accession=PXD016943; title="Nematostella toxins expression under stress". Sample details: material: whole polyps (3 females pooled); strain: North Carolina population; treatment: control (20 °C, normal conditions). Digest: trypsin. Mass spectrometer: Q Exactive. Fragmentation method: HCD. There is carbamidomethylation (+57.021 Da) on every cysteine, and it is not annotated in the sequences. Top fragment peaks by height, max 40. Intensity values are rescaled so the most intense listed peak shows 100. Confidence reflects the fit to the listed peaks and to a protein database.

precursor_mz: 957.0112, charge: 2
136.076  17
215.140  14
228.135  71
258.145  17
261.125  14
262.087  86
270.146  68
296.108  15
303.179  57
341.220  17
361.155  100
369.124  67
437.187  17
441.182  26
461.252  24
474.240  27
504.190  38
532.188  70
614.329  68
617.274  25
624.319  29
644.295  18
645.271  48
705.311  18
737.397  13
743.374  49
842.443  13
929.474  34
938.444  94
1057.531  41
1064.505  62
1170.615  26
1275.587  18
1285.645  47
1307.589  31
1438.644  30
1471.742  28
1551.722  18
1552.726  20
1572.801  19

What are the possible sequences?
1. LNITSVDIQSVEPVDQR - almost certain

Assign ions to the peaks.
228.135 -> b2+ | 303.179 -> y2+ | 341.220 -> b3+ | 614.329 -> y5+ | 743.374 -> y6+ | 842.443 -> y7+ | 929.474 -> y8+ | 1057.531 -> y9+ | 1285.645 -> y11+ | 1471.742 -> y13+ | 1572.801 -> y14+

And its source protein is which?
Major vault protein (NEMVEDRAFT_v1g190506, A7SJL4), residues 627 to 643 (not unique: other genes encoding it, 1).